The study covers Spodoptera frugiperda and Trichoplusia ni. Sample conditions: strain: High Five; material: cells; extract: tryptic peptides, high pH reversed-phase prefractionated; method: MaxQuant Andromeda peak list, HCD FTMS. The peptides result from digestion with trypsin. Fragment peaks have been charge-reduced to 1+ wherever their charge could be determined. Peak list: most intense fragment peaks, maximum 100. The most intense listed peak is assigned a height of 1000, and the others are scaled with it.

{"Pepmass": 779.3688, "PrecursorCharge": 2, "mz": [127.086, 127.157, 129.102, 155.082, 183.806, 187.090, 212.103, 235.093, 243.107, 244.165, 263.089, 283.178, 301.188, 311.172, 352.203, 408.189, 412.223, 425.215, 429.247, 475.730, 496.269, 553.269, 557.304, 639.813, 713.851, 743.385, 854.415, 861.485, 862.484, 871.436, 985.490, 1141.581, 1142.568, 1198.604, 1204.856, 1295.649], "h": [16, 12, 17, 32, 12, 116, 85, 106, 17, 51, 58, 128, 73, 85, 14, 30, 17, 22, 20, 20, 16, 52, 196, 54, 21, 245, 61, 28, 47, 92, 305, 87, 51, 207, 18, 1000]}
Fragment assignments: 244.165 -> y2; 301.188 -> y3; 429.247 -> y4; 557.304 -> y6; 743.385 -> y7; 871.436 -> y8; 985.490 -> y9; 1141.581 -> y11; 1198.604 -> y12; 1295.649 -> y13; 713.851 -> y14++; 263.089 -> b2; 129.102 -> y1-H2O; 283.178 -> y3-H2O; 412.223 -> y4-NH3; 854.415 -> y8-NH3; 639.813 -> y13-NH3++; 235.093 -> a2; 127.086 -> int. PG-CO; 155.082 -> int. PG; 212.103 -> int. PGG; 243.107 -> int. NQ; 311.172 -> int. PGGV; 425.215 -> int. PGGVN
Putative IDs:
1) MMPGGVNQWGAQGPK, secure
PTMs: none
Calculated monoisotopic mass: 1556.7228 Da
Mass error: +0.2 ppm
Intensity explained: 88%
Backbone bonds with an ion: 11 of 14
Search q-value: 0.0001
Neutral mass: 1556.723 Da